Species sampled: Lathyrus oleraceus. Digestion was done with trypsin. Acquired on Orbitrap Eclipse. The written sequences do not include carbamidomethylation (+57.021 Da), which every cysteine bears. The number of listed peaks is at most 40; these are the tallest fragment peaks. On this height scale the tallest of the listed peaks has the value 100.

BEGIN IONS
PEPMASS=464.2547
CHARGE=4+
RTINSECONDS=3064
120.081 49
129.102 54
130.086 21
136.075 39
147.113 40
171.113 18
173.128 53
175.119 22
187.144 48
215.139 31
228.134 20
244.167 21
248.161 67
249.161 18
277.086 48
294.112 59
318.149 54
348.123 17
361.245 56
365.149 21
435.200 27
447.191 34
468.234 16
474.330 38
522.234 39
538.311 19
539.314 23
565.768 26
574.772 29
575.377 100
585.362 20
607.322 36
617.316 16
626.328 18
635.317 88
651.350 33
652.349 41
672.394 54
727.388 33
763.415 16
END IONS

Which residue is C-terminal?
It is lysine (K).

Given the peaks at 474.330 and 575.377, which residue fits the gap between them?
The separation is 101.047, consistent with threonine (T) at residue mass 101.048.

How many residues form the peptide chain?
A total of 17 residues.

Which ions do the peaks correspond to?
147.113 (y1) | 248.161 (y2) | 361.245 (y3) | 474.330 (y4) | 575.377 (y5) | 435.200 (b3) | 522.234 (b4) | 635.317 (b5) | 763.415 (b6) | 468.234 (b8^2+) | 129.102 (y1-18) | 130.086 (y1-17) | 574.772 (b11-18^2+) | 607.322 (a5) | 187.144 (IT-28 internal) | 215.139 (IT internal) | 136.075 (Imm-Y)

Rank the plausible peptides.
RYDSIKGDGSSITLLTK (almost certain)